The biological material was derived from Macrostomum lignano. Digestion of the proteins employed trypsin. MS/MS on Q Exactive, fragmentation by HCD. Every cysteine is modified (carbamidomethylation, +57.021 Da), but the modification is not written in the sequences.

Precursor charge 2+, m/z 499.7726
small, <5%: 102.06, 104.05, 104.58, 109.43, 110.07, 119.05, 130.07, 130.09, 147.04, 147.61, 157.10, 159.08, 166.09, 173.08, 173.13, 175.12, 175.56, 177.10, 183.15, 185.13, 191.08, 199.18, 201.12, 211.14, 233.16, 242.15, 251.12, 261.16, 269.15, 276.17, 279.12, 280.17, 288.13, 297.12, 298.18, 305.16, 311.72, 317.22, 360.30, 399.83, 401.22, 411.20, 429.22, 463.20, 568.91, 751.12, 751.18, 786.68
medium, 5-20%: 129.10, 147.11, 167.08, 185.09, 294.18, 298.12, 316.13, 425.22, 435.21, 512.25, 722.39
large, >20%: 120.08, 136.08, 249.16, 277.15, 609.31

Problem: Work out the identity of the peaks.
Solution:
147.11,y1
294.18,y2
425.22,y3
512.25,y4
609.31,y5
305.16,y5^2
722.39,y6
277.15,b2
129.10,y1-H2O
130.09,y1-NH3
276.17,y2-H2O
249.16,a2
157.10,internal PS-CO
167.08,internal PS-H2O
183.15,internal LP-CO
185.09,internal PS
211.14,internal LP
251.12,internal MF-CO
279.12,internal MF
280.17,internal LPS-H2O
298.12,internal PSM-H2O
298.18,internal LPS
316.13,internal PSM
429.22,internal LPSM
463.20,internal PSMF
104.05,imm M
120.08,imm F
136.08,imm Y

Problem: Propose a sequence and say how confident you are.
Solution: YLLPSMFK
Assignment confidence: 99%

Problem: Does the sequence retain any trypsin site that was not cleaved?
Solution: Zero missed sites.

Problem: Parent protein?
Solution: Cytoplasmic aconitate hydratase (A0A1I8HUU0), residues 597 to 604 (shared; other genes: 2).

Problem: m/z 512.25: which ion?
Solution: Ion y4 is the peak at m/z 512.25: the last 4 residues (SMFK), charge 1+.